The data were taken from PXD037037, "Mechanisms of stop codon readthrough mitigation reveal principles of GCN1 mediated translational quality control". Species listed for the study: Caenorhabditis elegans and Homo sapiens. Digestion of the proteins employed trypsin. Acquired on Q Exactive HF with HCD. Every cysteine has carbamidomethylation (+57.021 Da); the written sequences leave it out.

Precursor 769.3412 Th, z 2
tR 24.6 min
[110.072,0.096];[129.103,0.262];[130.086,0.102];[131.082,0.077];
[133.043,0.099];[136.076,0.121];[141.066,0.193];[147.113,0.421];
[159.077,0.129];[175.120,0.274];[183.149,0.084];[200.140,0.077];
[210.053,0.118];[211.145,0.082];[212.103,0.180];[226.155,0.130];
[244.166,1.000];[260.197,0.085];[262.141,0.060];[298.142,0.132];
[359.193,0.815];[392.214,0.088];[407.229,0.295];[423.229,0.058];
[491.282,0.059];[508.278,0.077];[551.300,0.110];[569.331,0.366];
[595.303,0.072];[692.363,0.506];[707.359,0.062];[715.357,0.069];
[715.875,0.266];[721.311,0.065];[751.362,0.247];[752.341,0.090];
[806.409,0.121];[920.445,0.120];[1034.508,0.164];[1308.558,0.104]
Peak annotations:
- 147.113: y1+ +K
- 244.166: y2+ +P
- 407.229: y3+ +Y
- 508.278: y4+ +T
- 692.363: y6+ +PS
- 806.409: y7+ +N
- 920.445: y8+ +N
- 1308.558: y12+
- 159.077: b2+ +GT
- 129.103: y1-H2O+
- 130.086: y1-NH3+
- 226.155: y2-H2O+
- 141.066: b2-H2O+
- 212.103: b3-H2O+
- 131.082: a2+
- 133.043: immonium C(cam)
- 136.076: immonium Y
Sequence: GTAGGCNNNPSTYPK (0.99)
Chemical formula: C62H96N20O24S | Intensity explained: 53% | Bond coverage: 9 of 14 | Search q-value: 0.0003 | Taxon: Caenorhabditis elegans | Neutral mass: 1536.668 Da